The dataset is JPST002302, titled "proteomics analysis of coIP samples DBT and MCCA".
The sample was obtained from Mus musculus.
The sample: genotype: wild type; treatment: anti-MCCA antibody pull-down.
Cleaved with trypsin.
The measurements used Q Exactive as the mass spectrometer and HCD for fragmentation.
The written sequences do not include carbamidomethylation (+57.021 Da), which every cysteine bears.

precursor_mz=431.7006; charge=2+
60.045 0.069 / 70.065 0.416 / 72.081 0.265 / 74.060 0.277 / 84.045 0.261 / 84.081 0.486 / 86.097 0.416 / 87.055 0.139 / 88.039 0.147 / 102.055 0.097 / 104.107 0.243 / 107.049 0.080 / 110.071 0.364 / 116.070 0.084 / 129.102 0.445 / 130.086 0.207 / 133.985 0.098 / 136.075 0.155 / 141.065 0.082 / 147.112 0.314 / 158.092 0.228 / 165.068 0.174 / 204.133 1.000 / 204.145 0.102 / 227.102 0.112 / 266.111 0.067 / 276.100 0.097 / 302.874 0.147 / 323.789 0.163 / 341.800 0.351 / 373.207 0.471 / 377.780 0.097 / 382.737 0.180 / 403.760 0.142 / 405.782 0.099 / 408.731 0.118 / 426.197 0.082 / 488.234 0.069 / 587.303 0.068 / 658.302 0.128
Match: M(ox)QVDPQ(deam)K
Chance of being right: 98%
Calculated mass: 861.3902 Da; Explained intensity: 39%; Bond coverage: 4 of 6; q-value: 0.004; Organism: Mus musculus; Neutral mass: 861.387 Da; Stretches of unproven order: M1-Q2, P5-Q6
Peak identities: 70.065: imm. P, 72.081: imm. V, 84.045: imm. Q-17, 84.081: imm. K-17, 88.039: imm. D, 129.102: y1-18, 130.086: y1-17, 147.112: y1, 276.100: b2, 373.207: y3, 426.197: b4-64, 488.234: y4, 587.303: y5